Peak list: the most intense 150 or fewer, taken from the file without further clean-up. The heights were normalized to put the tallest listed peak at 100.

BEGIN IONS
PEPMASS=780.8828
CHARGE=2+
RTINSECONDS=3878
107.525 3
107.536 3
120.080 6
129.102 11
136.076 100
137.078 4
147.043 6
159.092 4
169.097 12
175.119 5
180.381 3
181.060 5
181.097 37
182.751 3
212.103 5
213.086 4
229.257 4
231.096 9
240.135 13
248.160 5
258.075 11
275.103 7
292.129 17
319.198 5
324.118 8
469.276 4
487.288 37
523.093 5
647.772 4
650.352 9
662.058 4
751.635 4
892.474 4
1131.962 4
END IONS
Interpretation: YQTEFLEYPAATK
ID confidence: very strong, 99%
PTMs: none; Elemental formula: C73H105N15O23; Theoretical neutral mass: 1559.7508 Da; Matched intensity: 68%; Bond coverage: 6 of 12; Protein match: OB-fold nucleic acid binding domain protein (BG04_2868, A0A0B6AMP1); Position in protein: 139-151; Order taken from the database: Y1-Q2, T3-F5, L6-E7, P9-A10, T12-K13
Peak labels: F immonium (120.08) | y(1)-H2O (129.10) | Y immonium (136.08) | Y immonium isotope (137.08) | internal PA (169.10) | internal TE-H2O (213.09) | internal TE (231.10) | internal PAA (240.14) | y(2) (248.16) | b(2)-NH3 (275.10) | b(2) (292.13) | y(3) (319.20) | y(5)-H2O (469.28) | y(5) (487.29) | y(6) (650.35) | y(8) (892.47)

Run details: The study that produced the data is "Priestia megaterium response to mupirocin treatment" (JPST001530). Organism of origin: Priestia megaterium NBRC 15308 = ATCC 14581. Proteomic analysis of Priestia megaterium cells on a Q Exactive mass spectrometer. Proteins were digested with trypsin. Instrument: Q Exactive.